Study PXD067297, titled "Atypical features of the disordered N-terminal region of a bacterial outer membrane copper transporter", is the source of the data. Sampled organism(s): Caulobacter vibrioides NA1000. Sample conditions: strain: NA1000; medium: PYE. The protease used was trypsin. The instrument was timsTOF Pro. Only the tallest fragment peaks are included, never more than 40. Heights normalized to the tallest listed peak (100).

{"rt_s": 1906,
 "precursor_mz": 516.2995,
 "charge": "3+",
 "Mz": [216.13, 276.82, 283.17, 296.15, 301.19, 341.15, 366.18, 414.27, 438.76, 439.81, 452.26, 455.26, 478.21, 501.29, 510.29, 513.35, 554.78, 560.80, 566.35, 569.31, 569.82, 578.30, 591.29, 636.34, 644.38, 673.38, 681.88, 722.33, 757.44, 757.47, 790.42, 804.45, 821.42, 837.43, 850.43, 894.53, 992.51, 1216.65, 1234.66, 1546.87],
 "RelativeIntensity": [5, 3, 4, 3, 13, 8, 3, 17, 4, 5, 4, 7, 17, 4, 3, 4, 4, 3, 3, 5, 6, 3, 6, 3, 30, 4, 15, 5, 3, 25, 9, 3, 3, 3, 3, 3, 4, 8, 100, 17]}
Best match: ALKPGADHIMVIGPK
Assignment confidence: 0.99
Lower-ranked matches: none in contention
Mods: none; Formula: C70H119N19O18S; Calculated monoisotopic mass: 1545.8701 Da; Error: +4.2 ppm; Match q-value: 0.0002; Taxon: Caulobacter vibrioides; Residues the ladder does not order: A1-L2, G5-D7, G13-K15
Fragment assignments: {"301.19": "y3", "414.27": "y4", "513.35": "y5", "644.38": "y6", "757.47": "y7", "894.53": "y8", "569.31": "y11^2", "1234.66": "y12", "681.88": "y13^2", "790.42": "b8", "452.26": "b9^2", "283.17": "y3-18", "992.51": "y9-17", "560.80": "y11-17^2", "1216.65": "y12-18", "673.38": "y13-17^2", "636.34": "b7-17", "510.29": "p-18^3", "1546.87": "p", "341.15": "internal PGAD", "366.18": "internal DHI", "478.21": "internal PGADH", "591.29": "internal PGADHI"}